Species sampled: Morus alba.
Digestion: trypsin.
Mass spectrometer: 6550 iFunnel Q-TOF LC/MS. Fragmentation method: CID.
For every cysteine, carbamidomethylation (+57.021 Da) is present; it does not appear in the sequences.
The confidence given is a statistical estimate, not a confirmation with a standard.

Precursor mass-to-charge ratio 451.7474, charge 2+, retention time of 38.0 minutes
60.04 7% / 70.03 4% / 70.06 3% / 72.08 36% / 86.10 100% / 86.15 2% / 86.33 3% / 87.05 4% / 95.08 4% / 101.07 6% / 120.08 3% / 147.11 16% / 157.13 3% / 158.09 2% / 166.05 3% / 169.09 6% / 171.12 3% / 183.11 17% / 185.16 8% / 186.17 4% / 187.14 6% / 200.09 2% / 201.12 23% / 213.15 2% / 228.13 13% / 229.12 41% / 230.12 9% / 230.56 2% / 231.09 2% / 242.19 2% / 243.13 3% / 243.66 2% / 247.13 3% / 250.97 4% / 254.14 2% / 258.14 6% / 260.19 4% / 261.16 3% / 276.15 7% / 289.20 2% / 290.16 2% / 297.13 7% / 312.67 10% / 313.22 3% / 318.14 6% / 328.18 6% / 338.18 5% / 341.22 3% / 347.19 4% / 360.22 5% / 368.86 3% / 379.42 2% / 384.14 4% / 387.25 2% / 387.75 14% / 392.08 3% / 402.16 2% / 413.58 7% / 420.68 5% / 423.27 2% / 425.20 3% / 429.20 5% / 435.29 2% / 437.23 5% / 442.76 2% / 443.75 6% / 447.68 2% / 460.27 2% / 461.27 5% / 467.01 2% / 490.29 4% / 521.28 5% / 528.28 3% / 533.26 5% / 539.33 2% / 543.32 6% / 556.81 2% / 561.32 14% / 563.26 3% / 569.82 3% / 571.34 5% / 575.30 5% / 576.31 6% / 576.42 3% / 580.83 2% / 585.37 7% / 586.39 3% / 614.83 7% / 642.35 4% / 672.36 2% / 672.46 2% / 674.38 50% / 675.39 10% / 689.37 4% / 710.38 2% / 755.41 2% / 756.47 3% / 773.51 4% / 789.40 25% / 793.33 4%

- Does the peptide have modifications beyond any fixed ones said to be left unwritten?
  The answer is no.

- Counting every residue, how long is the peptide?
  8 amino acid residues.

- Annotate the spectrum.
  {"y2 +EK": 276.15, "y3 +A": 347.19, "y5 +DL": 575.30, "y6 +V": 674.38, "y7 +D": 789.40, "b2 +LD": 229.12, "b3 +V": 328.18, "y2-H2O": 258.14, "b4-H2O": 425.20, "a2": 201.12, "imm V": 72.08, "imm L/I": 86.10}

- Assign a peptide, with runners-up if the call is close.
  LDVDLAEK [0.95]

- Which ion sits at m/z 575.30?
  The peak at m/z 575.30 is assigned to y5, which represents the last 5 residues (DLAEK), charge 1+.